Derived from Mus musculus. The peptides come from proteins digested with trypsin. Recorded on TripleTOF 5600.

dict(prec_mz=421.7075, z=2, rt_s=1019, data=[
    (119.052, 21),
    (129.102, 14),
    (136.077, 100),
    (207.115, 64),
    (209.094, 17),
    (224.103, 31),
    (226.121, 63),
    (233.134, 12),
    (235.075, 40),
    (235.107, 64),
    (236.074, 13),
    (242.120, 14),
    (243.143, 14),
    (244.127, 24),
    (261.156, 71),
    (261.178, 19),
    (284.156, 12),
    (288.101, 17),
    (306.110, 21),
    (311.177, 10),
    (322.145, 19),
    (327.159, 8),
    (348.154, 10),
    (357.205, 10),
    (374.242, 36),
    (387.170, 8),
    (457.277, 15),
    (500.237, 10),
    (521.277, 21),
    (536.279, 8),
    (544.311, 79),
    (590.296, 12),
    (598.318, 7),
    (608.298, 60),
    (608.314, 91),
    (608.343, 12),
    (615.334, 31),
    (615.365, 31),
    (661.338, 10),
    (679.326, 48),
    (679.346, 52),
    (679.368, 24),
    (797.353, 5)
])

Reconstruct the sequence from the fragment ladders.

Precursor m/z 421.7075, charge 2+, neutral mass 841.400 Da.

y series, C-terminal end first, starting from the mass of water plus a proton (19.018):
y2 261.156: +242.138 = a gap, perhaps E + L/I, or K + N
y3 374.242: +113.086 = L/I
y4 521.277: +147.035 = M(+15.99)
y5 608.314: +87.037 = S
y6 679.346: +71.032 = A
Intact peptide (MH+) less the final y ion: 163.06 = Y

Starting from a proton (1.007), the b series reads from the N-terminus:
b2 235.107: +234.100 = a gap, perhaps A + Y, or F + S, or H + P
b3 322.145: +87.038 = S

What the steps support is YASM(ox)L{242.138}; they leave the rest open. Mass does not tell L from I, so L stands for either.

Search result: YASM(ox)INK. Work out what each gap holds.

242.138: NK, 242.138 by calculation
The peptide's calculated mass is 841.400 Da.

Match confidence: 0.99
Labelled peaks:
m/z 261.156: y_2
m/z 374.242: y_3
m/z 521.277: y_4
m/z 608.314: y_5
m/z 679.346: y_6
m/z 235.107: b_2
m/z 322.145: b_3
m/z 129.102: y_1-H2O
m/z 244.127: y_2-NH3
m/z 457.277: y_4-CH4SO
m/z 544.311: y_5-CH4SO
m/z 590.296: y_5-H2O
m/z 661.338: y_6-H2O
m/z 207.115: a_2
m/z 235.075: int SM(ox)
m/z 136.077: imm Y